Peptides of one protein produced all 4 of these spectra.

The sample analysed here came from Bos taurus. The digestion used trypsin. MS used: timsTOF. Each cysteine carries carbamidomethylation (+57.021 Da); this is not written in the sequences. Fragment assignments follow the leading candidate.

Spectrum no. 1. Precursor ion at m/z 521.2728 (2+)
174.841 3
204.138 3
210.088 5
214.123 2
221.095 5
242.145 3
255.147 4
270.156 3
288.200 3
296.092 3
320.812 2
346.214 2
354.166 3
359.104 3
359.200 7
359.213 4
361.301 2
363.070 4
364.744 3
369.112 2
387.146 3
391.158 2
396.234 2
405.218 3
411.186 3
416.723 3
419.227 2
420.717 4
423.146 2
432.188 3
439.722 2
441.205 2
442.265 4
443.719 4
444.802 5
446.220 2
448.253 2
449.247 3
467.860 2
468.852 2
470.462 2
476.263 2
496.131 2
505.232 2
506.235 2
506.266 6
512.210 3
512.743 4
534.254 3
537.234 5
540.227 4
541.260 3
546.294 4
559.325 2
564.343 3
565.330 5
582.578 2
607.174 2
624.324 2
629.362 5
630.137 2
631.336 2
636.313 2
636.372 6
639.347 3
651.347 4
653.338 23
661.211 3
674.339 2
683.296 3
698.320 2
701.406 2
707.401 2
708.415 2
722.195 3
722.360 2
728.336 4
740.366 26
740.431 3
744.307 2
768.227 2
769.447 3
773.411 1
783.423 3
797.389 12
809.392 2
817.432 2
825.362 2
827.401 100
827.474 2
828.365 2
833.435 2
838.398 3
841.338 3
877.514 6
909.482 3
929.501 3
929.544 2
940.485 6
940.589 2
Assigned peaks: 359.200 y3, 506.266 y4, 653.338 y5, 740.366 y6, 827.401 y7, 940.485 y8, 255.147 y2-NH3, 636.313 y5-NH3, 722.360 y6-H2O, 809.392 y7-H2O
Matches:
  TLSSFFSPR - 99%

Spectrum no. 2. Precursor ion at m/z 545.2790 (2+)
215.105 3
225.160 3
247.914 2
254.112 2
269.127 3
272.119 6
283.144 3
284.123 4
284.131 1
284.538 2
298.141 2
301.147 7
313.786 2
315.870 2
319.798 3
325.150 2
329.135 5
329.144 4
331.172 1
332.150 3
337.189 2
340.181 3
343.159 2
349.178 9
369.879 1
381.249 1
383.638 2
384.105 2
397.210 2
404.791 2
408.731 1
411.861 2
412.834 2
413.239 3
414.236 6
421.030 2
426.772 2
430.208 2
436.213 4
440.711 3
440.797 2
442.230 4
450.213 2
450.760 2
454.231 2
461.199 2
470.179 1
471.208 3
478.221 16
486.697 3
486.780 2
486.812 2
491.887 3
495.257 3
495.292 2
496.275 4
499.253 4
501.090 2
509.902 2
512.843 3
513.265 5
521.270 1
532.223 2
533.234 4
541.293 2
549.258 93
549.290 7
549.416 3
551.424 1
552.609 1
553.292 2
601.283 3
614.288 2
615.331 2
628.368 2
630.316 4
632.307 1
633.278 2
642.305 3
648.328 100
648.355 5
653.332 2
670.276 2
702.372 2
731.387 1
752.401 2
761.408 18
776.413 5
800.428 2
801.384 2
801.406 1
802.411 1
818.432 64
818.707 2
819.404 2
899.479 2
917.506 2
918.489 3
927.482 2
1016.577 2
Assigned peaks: 349.178 y3, 478.221 y4, 549.258 y5, 648.328 y6, 761.408 y7, 818.432 y8, 917.506 y9, 272.119 b3, 329.144 b4, 442.230 b5, 541.293 b6, 331.172 y3-H2O, 332.150 y3-NH3, 461.199 y4-NH3, 532.223 y5-NH3, 630.316 y6-H2O, 800.428 y8-H2O, 801.406 y8-NH3, 899.479 y9-H2O, 254.112 b3-H2O, 301.147 a4
Matches:
  GDVGLVAESSR - 99%

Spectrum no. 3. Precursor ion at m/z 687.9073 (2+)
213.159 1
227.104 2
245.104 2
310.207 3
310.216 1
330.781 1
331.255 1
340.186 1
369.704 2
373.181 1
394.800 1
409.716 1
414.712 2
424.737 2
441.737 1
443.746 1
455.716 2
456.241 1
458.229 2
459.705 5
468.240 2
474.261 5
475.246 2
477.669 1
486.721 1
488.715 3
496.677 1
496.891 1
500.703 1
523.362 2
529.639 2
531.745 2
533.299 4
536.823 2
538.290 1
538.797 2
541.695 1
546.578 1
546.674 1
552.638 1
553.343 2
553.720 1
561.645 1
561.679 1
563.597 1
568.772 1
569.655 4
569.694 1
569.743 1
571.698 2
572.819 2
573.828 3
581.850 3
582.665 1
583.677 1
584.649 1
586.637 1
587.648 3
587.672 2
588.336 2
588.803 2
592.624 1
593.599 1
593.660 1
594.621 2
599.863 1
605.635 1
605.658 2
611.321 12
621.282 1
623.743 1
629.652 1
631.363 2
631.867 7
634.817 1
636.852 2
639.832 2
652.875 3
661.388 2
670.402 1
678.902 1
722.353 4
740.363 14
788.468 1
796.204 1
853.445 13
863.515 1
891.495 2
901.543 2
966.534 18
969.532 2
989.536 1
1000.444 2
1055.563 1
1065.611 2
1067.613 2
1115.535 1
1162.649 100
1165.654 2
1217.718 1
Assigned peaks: 474.261 y4, 611.321 y5, 740.363 y6, 853.445 y7, 966.534 y8, 1065.611 y9, 533.299 y9^2, 1162.649 y10, 631.363 y11^2, 213.159 b2, 310.207 b3, 901.543 b8, 722.353 y6-H2O, 572.819 y10-H2O^2, 678.902 precursor-H2O^2
Matches:
  IVPVLLEHGLER - 99%

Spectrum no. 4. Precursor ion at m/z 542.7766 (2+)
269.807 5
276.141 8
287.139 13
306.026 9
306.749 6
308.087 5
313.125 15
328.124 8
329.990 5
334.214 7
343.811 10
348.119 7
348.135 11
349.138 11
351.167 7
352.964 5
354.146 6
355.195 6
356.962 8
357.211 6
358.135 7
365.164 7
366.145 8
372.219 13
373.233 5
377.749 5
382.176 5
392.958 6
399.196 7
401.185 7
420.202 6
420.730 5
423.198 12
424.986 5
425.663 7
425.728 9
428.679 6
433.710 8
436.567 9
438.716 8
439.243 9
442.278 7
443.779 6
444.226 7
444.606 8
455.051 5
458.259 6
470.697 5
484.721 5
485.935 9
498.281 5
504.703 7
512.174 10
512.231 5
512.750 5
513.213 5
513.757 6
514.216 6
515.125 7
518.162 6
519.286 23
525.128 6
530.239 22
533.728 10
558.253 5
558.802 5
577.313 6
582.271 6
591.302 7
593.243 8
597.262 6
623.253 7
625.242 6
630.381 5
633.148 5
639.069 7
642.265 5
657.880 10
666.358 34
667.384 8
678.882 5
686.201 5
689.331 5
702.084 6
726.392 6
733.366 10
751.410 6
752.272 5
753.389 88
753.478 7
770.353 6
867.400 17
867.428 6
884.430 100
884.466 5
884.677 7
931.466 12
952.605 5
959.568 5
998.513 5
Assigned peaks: 372.219 y3, 519.286 y4, 666.358 y5, 753.389 y6, 884.430 y7, 355.195 y3-NH3, 867.400 y7-NH3, 433.710 y7-H2O^2, 401.185 b4-H2O, 348.135 int(MSF-H2O), 366.145 int(MSF), 382.176 int(SFF), 423.198 int(FFQ), 513.213 int(MSFF)
Matches:
  SIMSFFQPK - 99%

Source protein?
DNA ligase (LIG1, A0A3S5ZPU0).

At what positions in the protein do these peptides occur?
SIMSFFQPK (156-164), TLSSFFSPR (377-385), GDVGLVAESSR (526-536), IVPVLLEHGLER (665-676).

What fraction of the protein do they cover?
Coverage: 41 of 1068 residues, 4%.